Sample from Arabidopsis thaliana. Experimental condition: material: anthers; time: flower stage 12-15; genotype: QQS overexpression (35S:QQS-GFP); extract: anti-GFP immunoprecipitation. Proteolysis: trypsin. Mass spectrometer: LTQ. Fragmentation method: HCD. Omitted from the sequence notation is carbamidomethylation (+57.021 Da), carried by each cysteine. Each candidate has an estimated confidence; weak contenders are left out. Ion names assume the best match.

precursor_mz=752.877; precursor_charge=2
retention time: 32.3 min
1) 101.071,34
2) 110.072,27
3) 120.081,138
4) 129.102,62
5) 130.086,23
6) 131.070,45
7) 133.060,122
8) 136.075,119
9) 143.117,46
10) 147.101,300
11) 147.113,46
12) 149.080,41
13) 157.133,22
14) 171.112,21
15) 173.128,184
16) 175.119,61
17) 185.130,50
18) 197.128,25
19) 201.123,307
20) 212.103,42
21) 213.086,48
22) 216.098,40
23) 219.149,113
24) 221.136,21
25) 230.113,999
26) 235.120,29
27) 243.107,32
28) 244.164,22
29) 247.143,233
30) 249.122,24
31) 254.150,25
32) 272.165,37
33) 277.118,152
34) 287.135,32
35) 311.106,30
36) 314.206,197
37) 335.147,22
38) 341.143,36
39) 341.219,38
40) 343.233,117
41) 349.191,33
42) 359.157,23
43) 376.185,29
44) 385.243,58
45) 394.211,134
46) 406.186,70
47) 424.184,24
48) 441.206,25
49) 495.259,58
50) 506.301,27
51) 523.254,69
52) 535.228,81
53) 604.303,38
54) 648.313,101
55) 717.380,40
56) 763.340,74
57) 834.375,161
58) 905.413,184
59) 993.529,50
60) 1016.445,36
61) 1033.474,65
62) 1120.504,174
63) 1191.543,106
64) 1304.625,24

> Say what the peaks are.
201.12 is b2, 314.21 is b3, 905.41 is y8, 173.13 is a2, 1120.50 is y10, 834.38 is y7, 1191.54 is y11, 648.31 is y5, 535.23 is y4, 763.34 is y6, 406.19 is y3, 1033.47 is y9, 175.12 is y1, 385.24 is b4, 1016.45 is y9-NH3, 101.07 is immonium Q, 287.14 is int. ASQ, 1304.63 is y12, 335.15 is y2

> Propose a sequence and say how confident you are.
{"SLLASQAADIEACR": 0.99}

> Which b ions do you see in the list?
b2, b3 and b4.

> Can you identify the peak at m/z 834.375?
mz=834.375; ion=y7; description=the last 7 residues (ADIEACR), charge 1+